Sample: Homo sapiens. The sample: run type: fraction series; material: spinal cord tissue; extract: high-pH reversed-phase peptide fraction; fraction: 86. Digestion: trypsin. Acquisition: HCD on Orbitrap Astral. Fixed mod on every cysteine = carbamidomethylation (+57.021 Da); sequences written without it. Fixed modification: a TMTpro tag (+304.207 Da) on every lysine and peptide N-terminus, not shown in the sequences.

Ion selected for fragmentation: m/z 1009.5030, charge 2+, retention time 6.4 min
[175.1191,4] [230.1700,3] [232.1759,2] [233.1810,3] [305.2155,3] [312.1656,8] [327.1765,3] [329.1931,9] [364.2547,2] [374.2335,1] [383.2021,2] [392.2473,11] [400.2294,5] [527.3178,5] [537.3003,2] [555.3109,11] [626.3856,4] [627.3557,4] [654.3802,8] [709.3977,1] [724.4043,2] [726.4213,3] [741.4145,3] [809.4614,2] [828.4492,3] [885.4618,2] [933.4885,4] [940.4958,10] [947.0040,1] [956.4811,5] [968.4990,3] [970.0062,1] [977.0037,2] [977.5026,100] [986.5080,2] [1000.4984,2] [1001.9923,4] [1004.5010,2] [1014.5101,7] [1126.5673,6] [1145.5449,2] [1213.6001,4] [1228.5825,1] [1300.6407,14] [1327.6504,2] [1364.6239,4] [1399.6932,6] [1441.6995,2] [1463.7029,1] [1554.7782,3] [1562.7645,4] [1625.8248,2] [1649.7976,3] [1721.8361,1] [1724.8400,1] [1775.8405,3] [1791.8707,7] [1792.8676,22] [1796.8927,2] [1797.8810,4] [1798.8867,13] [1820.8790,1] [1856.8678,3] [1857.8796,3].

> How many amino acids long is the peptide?
Length: 17 residues.

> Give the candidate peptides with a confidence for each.
SYVSSGEMM(+15.99)VGGLAPGR
Assignment confidence: 95%
Lower-ranked matches: SYVSSGEM(+15.99)MVGGLAPGR (5%)
These differ only in where the modification sits.

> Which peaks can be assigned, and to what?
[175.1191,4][y1] [230.1700,3][unassigned] [232.1759,2][unassigned] [233.1810,3][unassigned] [305.2155,3][tag ion] [312.1656,8][y3-NH3] [327.1765,3][unassigned] [329.1931,9][y3] [364.2547,2][a1] [374.2335,1][unassigned] [383.2021,2][y4-NH3] [392.2473,11][b1] [400.2294,5][y4] [527.3178,5][a2] [537.3003,2][b2-H2O] [555.3109,11][b2] [626.3856,4][a3] [627.3557,4][y7] [654.3802,8][b3] [709.3977,1][y8-NH3] [724.4043,2][unassigned] [726.4213,3][y8] [741.4145,3][b4] [809.4614,2][y9-CH4SO] [828.4492,3][b5] [885.4618,2][b6] [933.4885,4][unassigned] [940.4958,10][unassigned] [947.0040,1][unassigned] [956.4811,5][unassigned] [968.4990,3][unassigned] [970.0062,1][unassigned] [977.0037,2][unassigned] [977.5026,100][precursor-CH4SO^2+] [986.5080,2][a7] [1000.4984,2][precursor-H2O^2+] [1001.9923,4][unassigned] [1004.5010,2][y10] [1014.5101,7][b7] [1126.5673,6][y12-CH4SO] [1145.5449,2][b8] [1213.6001,4][y13-CH4SO] [1228.5825,1][b9-CH4SO] [1300.6407,14][unassigned] [1327.6504,2][b10-CH4SO] [1364.6239,4][y14] [1399.6932,6][y15-CH4SO] [1441.6995,2][b12-CH4SO] [1463.7029,1][y15] [1554.7782,3][b13-CH4SO] [1562.7645,4][y16-CH4SO] [1625.8248,2][b14-CH4SO] [1649.7976,3][unassigned] [1721.8361,1][unassigned] [1724.8400,1][unassigned] [1775.8405,3][unassigned] [1791.8707,7][unassigned] [1792.8676,22][unassigned] [1796.8927,2][unassigned] [1797.8810,4][unassigned] [1798.8867,13][unassigned] [1820.8790,1][unassigned] [1856.8678,3][unassigned] [1857.8796,3][unassigned].